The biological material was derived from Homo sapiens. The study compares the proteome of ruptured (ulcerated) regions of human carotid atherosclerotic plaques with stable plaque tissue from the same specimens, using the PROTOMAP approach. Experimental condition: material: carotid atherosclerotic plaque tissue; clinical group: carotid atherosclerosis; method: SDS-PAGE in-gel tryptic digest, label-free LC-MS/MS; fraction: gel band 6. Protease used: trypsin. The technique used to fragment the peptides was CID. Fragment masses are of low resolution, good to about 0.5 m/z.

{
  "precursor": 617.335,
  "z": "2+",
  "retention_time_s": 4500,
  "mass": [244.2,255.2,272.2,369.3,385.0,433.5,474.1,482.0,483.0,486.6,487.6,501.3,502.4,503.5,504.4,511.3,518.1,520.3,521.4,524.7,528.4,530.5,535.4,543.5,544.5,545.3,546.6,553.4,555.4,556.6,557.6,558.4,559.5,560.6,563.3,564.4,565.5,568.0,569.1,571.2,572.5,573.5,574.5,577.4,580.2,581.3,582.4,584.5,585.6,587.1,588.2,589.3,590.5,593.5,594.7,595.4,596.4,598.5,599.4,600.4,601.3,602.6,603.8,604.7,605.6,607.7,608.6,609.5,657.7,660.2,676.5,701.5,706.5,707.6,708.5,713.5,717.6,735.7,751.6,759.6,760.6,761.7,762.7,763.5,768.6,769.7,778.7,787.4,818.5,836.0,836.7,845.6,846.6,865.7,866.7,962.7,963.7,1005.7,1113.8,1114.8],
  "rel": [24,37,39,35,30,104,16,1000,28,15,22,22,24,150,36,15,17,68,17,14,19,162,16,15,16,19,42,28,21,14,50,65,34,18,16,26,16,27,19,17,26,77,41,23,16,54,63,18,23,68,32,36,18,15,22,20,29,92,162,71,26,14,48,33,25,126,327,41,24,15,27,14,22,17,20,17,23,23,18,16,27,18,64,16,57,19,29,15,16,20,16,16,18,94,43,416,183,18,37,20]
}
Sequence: C[+71.0371]PPPPLPINSK
ID confidence: unlikely, 35%
Lower-ranked matches: none in contention
Matched peaks: y5 558.4 | y7 768.6 | y8 865.7 | y8^2 433.5 | y9 962.7 | y9^2 482.0 | y10^2 530.5 | b2 272.2 | b3 369.3 | b6 676.5 | a2 244.2 | precursor-H2O^2 608.6 | y7 13C 769.7 | y8 13C 866.7 | y9 13C 963.7